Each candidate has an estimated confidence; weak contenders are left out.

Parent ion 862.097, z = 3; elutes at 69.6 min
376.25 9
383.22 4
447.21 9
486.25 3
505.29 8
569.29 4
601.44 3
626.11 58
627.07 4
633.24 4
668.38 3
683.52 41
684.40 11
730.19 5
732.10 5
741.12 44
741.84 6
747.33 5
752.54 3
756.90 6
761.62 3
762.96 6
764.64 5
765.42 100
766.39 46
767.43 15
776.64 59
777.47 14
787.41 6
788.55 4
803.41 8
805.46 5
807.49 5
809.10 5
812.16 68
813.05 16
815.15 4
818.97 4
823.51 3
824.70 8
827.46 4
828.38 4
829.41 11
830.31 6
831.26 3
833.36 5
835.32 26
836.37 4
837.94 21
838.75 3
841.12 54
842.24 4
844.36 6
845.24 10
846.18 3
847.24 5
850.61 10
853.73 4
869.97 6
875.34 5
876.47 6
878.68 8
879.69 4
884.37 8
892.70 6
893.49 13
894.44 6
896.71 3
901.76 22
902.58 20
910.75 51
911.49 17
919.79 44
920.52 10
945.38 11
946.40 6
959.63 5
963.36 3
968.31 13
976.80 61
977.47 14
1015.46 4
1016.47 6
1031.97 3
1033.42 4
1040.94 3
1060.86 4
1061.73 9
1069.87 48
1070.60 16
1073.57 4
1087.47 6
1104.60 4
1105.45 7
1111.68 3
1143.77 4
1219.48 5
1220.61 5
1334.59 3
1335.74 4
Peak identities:
| m/z | ion |
|---|---|
| 376.25 | y1+ |
| 505.29 | y2+ |
| 668.38 | y3+ |
| 765.42 | y4+ |
| 893.49 | y5+ |
| 626.11 | y6++ |
| 683.52 | y7++ |
| 741.12 | y8++ |
| 776.64 | y9++ |
| 812.16 | y10++ |
| 919.79 | y12++ |
| 976.80 | y13++ |
| 1069.87 | y14++ |
| 447.21 | b4+ |
| 633.24 | b5+ |
| 1033.42 | b9+ |
| 1104.60 | b10+ |
| 1219.48 | b11+ |
| 1334.59 | b12+ |
| 910.75 | b14++ |
| 945.38 | b8-NH3+ |
| 766.39 | y4+ iso1 |
| 894.44 | y5+ iso1 |
| 946.40 | b8-NH3+ iso1 |
Ranked matches:
1. LGEM(+15.99)WNNTAADDK(+229.16)QPYEK(+229.16) (prob. 99%)
Modifications: oxidation on M4, a TMT 6/10/11-plex tag on K13 and a TMT 6/10/11-plex tag on K18; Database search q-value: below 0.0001; Protein: High mobility group protein B1 (HMGB1, P09429); Measured neutral mass: 2583.269 Da

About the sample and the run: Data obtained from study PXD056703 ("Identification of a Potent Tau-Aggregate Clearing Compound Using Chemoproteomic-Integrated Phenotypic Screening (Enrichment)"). The sample originates from Homo sapiens. Experimental condition: strain: SH-SY5Y; material: cell lysate; extract: streptavidin enrichment of probe-labelled proteins. Enzymatic digestion was performed using trypsin. Fragment spectra were generated by CID and measured on Orbitrap Fusion Lumos. Fragment m/z values are accurate only to about 0.5.